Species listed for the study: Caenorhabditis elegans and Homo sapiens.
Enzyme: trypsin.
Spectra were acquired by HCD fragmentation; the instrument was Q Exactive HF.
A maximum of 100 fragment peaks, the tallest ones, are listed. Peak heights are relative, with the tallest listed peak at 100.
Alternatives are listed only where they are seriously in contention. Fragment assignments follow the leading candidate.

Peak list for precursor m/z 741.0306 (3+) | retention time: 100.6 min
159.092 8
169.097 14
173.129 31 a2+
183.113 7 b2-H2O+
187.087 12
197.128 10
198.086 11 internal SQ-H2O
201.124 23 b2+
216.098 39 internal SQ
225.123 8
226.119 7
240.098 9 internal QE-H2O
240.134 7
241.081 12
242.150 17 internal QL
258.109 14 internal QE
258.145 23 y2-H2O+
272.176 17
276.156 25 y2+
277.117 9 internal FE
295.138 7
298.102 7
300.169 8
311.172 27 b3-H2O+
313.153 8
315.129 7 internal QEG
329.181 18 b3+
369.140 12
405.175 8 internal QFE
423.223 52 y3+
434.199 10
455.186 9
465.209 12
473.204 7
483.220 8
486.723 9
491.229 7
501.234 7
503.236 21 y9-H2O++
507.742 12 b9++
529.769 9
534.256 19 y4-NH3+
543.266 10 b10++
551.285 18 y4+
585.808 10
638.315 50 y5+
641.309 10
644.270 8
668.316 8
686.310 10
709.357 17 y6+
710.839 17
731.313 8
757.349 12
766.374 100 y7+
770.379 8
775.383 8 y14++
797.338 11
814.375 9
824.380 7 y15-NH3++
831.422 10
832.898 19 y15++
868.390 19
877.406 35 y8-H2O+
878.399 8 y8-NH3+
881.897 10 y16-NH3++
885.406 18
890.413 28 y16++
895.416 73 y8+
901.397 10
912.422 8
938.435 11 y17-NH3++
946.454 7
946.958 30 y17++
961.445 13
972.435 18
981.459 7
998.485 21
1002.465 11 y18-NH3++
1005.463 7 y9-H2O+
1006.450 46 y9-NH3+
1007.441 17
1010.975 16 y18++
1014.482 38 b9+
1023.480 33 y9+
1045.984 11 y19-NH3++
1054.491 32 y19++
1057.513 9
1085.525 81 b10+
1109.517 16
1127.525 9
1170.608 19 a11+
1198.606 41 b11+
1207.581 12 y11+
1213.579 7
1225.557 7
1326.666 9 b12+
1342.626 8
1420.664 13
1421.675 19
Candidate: LSQLDDRADALQEGASQFEK
How sure: 0.99
Other candidates: nothing close
Modifications: none
Theoretical neutral mass: 2220.0659 Da
Share of listed intensity explained: 67%
Cleavages seen: 16 of 19
Organism: Caenorhabditis elegans
Measured neutral mass: 2220.070 Da
Order not shown by the fragments: R7-D9, E19-K20